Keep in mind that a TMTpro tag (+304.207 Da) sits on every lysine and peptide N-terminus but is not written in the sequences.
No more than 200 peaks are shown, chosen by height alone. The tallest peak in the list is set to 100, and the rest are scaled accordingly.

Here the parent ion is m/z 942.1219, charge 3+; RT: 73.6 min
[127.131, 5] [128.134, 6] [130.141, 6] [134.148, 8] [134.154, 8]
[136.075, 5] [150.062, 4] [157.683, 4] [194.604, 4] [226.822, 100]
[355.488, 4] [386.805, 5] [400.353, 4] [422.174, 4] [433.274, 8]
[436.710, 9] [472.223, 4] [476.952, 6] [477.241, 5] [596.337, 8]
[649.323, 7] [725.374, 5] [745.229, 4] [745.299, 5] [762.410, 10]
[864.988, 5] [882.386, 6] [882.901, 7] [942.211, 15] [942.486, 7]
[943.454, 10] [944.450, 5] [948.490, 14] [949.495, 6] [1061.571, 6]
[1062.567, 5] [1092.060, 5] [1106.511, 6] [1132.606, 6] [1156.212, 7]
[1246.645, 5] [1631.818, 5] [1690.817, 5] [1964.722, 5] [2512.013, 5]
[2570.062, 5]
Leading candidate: GAYEM[+15.9949]AYSQQENALWLATSQSR [0.99]
Molecular formula: C116[13C]7H187N31[15N]2O41S
Precursor mass error: -0.7 ppm
Intensity explained: 36%
Backbone bonds with an ion: 12 of 21
Residues the ladder does not order: G1-A2, M5-Y7, Q9-E11, A17-T18, S19-R22
Peaks accounted for: 477.241 y4 | 649.323 y6 +AT | 762.410 y7 +L | 948.490 y8 +W | 1061.571 y9 +L | 1132.606 y10 +A | 1246.645 y11 +N | 1631.818 y14 +QQE | 433.274 b2 +GA | 596.337 b3 +Y | 725.374 b4 +E | 1106.511 b7 +M[+15.9949]AY | 136.075 imm. Y | 127.131 tag reporter | 128.134 tag reporter | 130.141 tag reporter | 134.148 tag reporter | 134.154 tag reporter | 949.495 y8 iso1 | 1062.567 y9 iso1

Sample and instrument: enzyme=trypsin. For these measurements the instrument was Orbitrap Fusion Lumos.